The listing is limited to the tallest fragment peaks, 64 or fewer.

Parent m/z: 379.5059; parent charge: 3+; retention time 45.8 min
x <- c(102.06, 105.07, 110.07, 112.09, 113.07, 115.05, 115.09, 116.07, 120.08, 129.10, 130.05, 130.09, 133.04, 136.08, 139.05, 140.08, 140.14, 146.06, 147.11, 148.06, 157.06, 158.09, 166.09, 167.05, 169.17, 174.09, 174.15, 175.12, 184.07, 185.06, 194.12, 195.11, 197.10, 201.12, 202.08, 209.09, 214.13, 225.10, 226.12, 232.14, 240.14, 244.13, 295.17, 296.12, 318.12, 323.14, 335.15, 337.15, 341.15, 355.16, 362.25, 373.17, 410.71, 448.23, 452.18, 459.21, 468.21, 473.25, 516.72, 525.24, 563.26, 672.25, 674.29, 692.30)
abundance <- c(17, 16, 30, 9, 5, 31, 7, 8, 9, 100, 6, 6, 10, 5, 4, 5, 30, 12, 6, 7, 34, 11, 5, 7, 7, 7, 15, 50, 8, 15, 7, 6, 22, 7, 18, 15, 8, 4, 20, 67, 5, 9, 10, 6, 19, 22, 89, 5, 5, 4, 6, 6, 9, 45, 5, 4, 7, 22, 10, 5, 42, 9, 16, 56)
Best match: SNDKEDLC[+57.0215]R (prob. 0.99)
Modifications: carbamidomethylation on C8 | Molecular formula: C43H73N15O19S | Precursor error: +2.7 ppm | Share of listed intensity explained: 43% | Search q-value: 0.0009 | From protein: Serine protease inhibitor Kazal-type 5 (SPINK5, Q9NQ38) | Protein positions: 842-850 | Taxon: Homo sapiens
Annotated peaks:
175.12	y1
335.15	y2
448.23	y3
563.26	y4
692.30	y5
410.71	y6(2+)
468.21	y7(2+)
525.24	y8(2+)
202.08	b2
158.09	y1-17
318.12	y2-17
674.29	y5-18
459.21	y7-18(2+)
516.72	y8-17(2+)
184.07	b2-18
185.06	b2-17
672.25	b6-17
174.09	a2
355.16	internal DKE-18
373.17	internal DKE
102.06	immonium E
112.09	immonium R-17
133.04	immonium C(cam)

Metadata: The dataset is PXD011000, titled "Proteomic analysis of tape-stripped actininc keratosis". This sample is of Homo sapiens origin. Conditions of this sample: material: skin stratum corneum (tape strip); clinical group: normal skin. The proteins underwent trypsin digestion. MS/MS on Q Exactive, fragmentation by HCD.